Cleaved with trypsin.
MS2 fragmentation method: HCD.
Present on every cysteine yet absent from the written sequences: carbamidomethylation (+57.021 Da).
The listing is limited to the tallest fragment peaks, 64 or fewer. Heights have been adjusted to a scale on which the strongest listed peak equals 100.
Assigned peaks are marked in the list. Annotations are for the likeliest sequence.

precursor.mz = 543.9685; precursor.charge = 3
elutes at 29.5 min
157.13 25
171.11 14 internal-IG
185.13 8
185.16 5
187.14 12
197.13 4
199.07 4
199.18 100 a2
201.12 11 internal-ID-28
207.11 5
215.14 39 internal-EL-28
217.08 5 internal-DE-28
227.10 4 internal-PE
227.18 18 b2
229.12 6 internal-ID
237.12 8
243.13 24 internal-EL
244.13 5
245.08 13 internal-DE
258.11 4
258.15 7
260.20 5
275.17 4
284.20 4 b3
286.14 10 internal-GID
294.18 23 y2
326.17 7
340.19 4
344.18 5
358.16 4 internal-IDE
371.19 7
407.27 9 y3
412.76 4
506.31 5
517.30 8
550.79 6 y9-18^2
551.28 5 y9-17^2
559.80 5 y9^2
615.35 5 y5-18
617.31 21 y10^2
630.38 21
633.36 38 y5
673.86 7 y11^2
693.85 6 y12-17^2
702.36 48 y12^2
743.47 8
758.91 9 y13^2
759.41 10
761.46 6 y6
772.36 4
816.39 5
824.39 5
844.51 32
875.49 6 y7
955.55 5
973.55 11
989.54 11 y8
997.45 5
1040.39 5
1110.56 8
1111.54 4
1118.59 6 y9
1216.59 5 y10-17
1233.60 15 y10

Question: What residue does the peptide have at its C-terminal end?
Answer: K = lysine.

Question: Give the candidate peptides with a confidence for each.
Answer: IIGIDENNKPELFK, confident

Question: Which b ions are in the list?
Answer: b2 and b3.

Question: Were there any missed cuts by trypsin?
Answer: Missed sites: 0.

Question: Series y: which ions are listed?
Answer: y2, y3, y5, y6, y7, y8, y9, y10, y11, y12 and y13.